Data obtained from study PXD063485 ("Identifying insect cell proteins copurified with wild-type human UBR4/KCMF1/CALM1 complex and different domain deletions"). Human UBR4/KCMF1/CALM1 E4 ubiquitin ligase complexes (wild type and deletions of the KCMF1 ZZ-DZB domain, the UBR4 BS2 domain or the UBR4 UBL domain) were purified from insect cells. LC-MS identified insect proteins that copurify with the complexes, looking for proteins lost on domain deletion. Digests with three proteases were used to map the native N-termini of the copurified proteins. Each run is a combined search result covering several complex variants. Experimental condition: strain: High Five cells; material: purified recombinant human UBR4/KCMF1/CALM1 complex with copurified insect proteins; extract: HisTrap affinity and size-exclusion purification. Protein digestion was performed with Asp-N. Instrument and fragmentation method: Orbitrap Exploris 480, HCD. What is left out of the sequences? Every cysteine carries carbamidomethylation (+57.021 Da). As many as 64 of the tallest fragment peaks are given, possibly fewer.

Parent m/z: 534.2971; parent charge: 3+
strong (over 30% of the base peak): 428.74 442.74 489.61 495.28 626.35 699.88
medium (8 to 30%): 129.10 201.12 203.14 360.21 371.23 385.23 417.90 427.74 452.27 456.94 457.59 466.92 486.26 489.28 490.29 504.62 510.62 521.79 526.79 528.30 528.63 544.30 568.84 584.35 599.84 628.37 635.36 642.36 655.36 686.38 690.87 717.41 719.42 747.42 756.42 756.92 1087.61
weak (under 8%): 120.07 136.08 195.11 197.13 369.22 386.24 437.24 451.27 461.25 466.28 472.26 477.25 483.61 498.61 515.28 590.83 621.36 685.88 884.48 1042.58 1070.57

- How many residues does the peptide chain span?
  14 residues long.

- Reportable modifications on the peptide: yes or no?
  Modifications to report: none.

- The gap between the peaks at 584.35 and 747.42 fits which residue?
  The step is 163.07; tyrosine (Y) has residue mass 163.06 and matches it.

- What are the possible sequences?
  1. DLRKAYHSVKAELA (confidence 99%)

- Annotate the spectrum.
  699.88: b12(2+); 442.74: b7(2+); 626.35: b11-18(2+); 203.14: y2; 635.36: b11(2+); 486.26: b8(2+); 747.42: b6; 599.84: b10(2+); 690.87: b12-18(2+); 526.79: b9-18(2+); 584.35: b5; 528.63: prec-17(3+); 201.12: a2; 717.41: y7; 427.74: y8(2+); 756.92: b13(2+) iso1; 719.42: a6; 756.42: b13(2+); 528.30: prec-18(3+); 477.25: b8-18(2+); 884.48: b7; 590.83: b10-18(2+); 1070.57: b9; 136.08: immonium Y; 1042.58: a9; 386.24: int(SVKA)

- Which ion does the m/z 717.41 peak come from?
  m/z 717.41 = y7; the last 7 residues (SVKAELA), charge 1+.

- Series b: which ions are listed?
  b5, b6, b7, b8, b9, b10, b11, b12 and b13.

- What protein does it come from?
  AT-rich interactive domain-containing protein 4A isoform X2 (LOC113504862, A0A7E5WQX1), residues 1728 to 1741.